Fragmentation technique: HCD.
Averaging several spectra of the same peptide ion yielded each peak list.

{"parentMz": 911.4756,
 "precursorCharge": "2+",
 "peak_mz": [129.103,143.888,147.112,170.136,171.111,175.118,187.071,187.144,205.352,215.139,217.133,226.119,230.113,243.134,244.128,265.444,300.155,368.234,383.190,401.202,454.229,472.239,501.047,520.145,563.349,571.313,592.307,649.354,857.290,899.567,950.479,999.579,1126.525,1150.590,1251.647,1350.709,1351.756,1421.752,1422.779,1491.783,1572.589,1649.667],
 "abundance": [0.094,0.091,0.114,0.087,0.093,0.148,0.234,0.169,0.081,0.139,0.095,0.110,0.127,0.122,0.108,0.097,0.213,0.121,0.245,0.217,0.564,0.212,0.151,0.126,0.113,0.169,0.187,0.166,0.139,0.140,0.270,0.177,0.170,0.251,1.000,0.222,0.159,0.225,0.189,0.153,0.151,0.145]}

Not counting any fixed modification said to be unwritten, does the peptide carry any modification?
No modifications to list.

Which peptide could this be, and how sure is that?
1. DALTAVTSLSVDKTSGEK: 99%

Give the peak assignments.
129.103: y1-H2O+, 147.112: y1+, 171.111: AV internal, 187.071: b2+, 187.144: LT-CO internal, 215.139: LT internal, 244.128: DK internal, 300.155: b3+, 383.190: b4-H2O+, 401.202: b4+, 454.229: b5-H2O+, 472.239: b5+, 571.313: b6+, 649.354: y6+, 950.479: y9+, 1150.590: y11+, 1251.647: y12+, 1350.709: y13+, 1421.752: y14+, 1422.779: y14+ isotope

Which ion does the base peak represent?
The peak at m/z 1251.647 is the ion y12+, which here means the last 12 residues (TSLSVDKTSGEK), charge 1+.

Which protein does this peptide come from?
Large ribosomal subunit protein bL32 (rpmF, P0A7N4), residues 20 to 37.